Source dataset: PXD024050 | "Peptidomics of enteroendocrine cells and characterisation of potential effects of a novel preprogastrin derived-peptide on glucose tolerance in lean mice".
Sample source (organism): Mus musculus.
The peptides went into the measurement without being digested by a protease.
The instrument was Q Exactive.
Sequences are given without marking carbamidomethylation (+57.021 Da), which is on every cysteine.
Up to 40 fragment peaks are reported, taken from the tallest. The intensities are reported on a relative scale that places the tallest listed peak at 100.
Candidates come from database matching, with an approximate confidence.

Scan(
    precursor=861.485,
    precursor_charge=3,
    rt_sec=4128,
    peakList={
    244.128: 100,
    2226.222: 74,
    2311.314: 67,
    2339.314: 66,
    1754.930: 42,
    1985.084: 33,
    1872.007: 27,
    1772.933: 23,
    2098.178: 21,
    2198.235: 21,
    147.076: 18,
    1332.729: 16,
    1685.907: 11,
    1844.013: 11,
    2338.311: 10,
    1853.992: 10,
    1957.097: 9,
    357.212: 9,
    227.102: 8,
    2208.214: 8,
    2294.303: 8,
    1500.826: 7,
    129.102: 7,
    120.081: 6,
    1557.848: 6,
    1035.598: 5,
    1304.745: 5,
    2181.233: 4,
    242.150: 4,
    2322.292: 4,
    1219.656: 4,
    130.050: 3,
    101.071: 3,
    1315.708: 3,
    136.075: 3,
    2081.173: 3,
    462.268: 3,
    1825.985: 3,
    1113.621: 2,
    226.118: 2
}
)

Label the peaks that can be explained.
147.076 = y1 | 244.128 = y2 | 357.212 = y3 | 242.150 = b2 | 1219.656 = b10 | 1332.729 = b11 | 1500.826 = b13 | 1557.848 = b14 | 1685.907 = b15 | 1772.933 = b16 | 1872.007 = b17 | 1985.084 = b18 | 2098.178 = b19 | 2226.222 = b20 | 1113.621 = b20²⁺ | 2339.314 = b21 | 130.050 = y1-NH3 | 226.118 = y2-H2O | 227.102 = y2-NH3 | 1315.708 = b11-NH3 | 1754.930 = b16-H2O | 1853.992 = b17-H2O | 2208.214 = b20-H2O | 2322.292 = b21-NH3 | 101.071 = a1 | 1304.745 = a11 | 1844.013 = a17 | 1957.097 = a18 | 2198.235 = a20 | 2311.314 = a21 | 136.075 = Y immonium

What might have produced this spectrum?
  QLSRSRNITYLPAGQSVLLQLPQ | confident, 99%

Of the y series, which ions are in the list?
y1, y2 and y3.

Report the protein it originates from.
Prohibitin 1 (Phb1, P67778), residues 250 to 272.

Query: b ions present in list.
b2, b10, b11, b13, b14, b15, b16, b17, b18, b19, b20 and b21.

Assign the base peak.
Peak m/z 244.128 -> y2: the last 2 residues (PQ), charge 1+.